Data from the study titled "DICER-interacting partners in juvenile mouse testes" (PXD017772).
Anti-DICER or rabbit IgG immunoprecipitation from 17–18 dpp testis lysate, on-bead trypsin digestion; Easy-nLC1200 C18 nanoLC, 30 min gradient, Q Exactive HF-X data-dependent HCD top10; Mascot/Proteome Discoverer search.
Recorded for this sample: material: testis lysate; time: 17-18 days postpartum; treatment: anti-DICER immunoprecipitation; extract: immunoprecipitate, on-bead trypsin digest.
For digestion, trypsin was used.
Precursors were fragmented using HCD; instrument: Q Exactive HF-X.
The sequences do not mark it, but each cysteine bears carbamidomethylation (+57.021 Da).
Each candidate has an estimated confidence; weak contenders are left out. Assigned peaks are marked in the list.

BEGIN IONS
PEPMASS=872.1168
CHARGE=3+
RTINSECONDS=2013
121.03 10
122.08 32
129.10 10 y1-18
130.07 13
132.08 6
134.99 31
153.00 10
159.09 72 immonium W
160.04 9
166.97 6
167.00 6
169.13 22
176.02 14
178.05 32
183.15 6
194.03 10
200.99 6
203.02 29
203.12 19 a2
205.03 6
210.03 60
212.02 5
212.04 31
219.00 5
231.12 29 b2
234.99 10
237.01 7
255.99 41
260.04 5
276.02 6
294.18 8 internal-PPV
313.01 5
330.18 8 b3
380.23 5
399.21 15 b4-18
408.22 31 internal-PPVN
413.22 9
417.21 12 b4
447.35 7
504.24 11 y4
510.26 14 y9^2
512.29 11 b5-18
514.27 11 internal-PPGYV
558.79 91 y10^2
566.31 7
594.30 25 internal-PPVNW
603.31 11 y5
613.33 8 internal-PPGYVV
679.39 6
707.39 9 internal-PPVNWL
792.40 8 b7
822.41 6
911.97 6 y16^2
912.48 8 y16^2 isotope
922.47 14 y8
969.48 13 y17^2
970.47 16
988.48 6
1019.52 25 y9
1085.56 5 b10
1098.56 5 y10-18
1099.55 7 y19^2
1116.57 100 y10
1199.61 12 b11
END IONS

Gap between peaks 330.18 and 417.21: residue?
Difference 87.03, in line with serine (S) (residue mass 87.03).

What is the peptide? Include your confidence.
* MVVSIFDPPVNWLPPGYVVNQDK (very high, 99%)

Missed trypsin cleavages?
Count: 0.